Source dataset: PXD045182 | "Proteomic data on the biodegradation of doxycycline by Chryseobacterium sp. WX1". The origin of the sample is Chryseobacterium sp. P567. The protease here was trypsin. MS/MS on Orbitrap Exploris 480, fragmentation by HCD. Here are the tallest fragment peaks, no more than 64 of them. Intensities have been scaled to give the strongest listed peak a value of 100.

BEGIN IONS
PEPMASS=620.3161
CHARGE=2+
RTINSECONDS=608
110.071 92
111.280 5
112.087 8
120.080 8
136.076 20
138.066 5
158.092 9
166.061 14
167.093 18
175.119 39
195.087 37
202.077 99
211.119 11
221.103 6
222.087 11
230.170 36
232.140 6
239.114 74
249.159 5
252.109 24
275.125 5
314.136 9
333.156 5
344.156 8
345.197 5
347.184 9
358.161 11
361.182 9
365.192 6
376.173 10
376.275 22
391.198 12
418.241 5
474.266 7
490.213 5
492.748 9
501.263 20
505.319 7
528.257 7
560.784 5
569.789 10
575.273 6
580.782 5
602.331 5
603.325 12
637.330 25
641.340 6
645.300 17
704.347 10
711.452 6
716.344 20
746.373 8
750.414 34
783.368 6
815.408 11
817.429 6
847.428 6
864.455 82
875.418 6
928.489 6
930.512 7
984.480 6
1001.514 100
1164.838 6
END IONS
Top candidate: THHNLYIGER (prob. 99%)
Modifications: none; Backbone bonds with an ion: 8 of 9; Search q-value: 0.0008
Matched peaks:
m/z 110.071: imm. H
m/z 112.087: imm. R-NH3
m/z 136.076: imm. Y
m/z 158.092: y1-NH3
m/z 175.119: y1
m/z 211.119: a2
m/z 221.103: b2-H2O
m/z 239.114: b2
m/z 252.109: int HN
m/z 275.125: int HH
m/z 344.156: y3-NH3
m/z 358.161: b3-H2O
m/z 361.182: y3
m/z 365.192: int HNL
m/z 376.173: b3
m/z 391.198: int NLY
m/z 474.266: y4
m/z 490.213: b4
m/z 492.748: y8-NH3^2
m/z 501.263: y8^2
m/z 528.257: int HNLY
m/z 560.784: y9-H2O^2
m/z 569.789: y9^2
m/z 637.330: y5
m/z 750.414: y6
m/z 847.428: y7-NH3
m/z 864.455: y7
m/z 984.480: y8-NH3
m/z 1001.514: y8